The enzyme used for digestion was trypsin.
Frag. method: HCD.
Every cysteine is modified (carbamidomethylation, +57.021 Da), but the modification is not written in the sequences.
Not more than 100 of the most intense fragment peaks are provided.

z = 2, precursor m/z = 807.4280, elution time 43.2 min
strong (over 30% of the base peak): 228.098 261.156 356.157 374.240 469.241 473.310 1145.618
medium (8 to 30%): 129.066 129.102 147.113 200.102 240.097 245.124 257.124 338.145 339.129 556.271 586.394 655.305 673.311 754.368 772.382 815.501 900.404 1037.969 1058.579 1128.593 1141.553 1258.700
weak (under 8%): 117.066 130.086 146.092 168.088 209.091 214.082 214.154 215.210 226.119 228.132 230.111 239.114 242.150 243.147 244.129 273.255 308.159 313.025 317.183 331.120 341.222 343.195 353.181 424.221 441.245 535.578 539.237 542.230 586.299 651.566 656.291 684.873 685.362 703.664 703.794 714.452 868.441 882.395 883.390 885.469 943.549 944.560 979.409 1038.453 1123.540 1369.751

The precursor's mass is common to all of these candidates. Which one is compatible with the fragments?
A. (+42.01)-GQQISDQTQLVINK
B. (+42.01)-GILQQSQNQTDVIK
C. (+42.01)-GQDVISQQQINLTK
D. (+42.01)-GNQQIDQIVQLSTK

Selected: A, (+42.01)-GQQISDQTQLVINK. Counting the matched b and y ions gives 17 for A, 1 for B, 2 for C and 2 for D.

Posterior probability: 99%
Fragment assignments: 147.113 y(1), 261.156 y(2), 374.240 y(3), 473.310 y(4), 586.394 y(5), 714.452 y(6), 815.501 y(7), 943.549 y(8), 1058.579 y(9), 1145.618 y(10), 1258.700 y(11), 228.098 b(2), 356.157 b(3), 469.241 b(4), 556.271 b(5), 900.404 b(8), 1141.553 b(10), 129.102 y(1)-H2O, 130.086 y(1)-NH3, 243.147 y(2)-H2O, 244.129 y(2)-NH3, 1128.593 y(10)-NH3, 684.873 y(12)-H2O²⁺, 685.362 y(12)-NH3²⁺, 338.145 b(3)-H2O, 339.129 b(3)-NH3, 882.395 b(8)-H2O, 1123.540 b(10)-H2O, 200.102 a(2), 441.245 a(4), 214.154 int. QI-CO, 228.132 int. IN, 230.111 int. QT, 242.150 int. QI, 257.124 int. QQ, 944.560 y(8) M+1